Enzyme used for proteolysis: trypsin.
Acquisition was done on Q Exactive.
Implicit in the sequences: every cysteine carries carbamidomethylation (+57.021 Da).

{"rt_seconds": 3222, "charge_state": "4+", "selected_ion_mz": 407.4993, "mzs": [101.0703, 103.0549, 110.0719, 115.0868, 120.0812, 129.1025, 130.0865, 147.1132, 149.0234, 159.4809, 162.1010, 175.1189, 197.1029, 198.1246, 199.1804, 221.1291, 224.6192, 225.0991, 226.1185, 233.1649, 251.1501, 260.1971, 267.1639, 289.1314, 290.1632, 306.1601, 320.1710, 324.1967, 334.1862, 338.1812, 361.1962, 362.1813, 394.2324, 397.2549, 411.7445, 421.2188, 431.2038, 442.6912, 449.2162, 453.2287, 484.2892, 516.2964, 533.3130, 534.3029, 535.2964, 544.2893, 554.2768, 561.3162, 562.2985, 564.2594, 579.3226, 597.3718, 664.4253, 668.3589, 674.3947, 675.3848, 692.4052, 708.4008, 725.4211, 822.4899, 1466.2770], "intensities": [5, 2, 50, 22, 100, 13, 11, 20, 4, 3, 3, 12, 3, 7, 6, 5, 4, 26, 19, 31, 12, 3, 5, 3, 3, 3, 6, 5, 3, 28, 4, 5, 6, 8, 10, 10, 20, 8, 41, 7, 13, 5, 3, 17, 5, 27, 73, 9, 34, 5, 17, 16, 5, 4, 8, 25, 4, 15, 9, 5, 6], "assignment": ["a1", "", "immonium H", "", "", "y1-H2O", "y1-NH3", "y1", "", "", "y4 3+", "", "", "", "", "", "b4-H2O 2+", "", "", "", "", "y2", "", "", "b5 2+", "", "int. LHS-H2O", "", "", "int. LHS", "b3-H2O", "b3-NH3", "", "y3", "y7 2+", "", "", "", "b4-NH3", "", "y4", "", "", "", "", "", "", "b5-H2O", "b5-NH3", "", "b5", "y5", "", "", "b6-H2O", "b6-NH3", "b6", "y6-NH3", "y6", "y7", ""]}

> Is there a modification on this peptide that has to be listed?
No modifications to list.

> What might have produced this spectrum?
QLHSLILPQLSHLK, probability 99%